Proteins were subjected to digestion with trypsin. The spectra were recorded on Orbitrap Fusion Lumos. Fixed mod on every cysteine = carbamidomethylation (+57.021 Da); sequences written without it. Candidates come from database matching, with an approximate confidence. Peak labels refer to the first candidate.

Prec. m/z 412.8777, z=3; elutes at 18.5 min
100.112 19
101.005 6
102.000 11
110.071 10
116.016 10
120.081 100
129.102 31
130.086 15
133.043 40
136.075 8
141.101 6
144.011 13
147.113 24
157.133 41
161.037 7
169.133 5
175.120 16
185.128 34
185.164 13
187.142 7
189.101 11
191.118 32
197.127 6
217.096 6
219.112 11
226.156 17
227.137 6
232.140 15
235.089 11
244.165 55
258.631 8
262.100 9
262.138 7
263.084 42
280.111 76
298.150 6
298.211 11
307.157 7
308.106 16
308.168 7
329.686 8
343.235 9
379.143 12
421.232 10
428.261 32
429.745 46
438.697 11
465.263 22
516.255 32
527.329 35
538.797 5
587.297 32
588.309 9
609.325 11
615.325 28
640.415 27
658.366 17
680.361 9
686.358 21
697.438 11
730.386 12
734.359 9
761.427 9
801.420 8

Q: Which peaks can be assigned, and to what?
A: 147.11 is y1 +K, 244.17 is y2 +P, 343.24 is y3 +V, 761.43 is y6 +FRD, 429.75 is y7 2+ +P, 465.26 is y8 2+ +A, 538.80 is y9 2+ +F, 308.11 is b2 +CF, 379.14 is b3 +A, 129.10 is y1-H2O, 130.09 is y1-NH3, 226.16 is y2-H2O, 227.14 is y2-NH3, 421.23 is y7-NH3 2+, 438.70 is b7-H2O 2+, 133.04 is a1, 280.11 is a2, 516.26 is int. PFRD, 615.33 is int. PFRDV, 120.08 is imm(F)

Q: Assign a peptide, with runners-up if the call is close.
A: CFAPFRDVPK [99%]

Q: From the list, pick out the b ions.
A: b2 and b3.

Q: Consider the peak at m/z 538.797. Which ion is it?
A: Ion y9 2+ is the peak at m/z 538.797: the last 9 residues (FAPFRDVPK), charge 2+.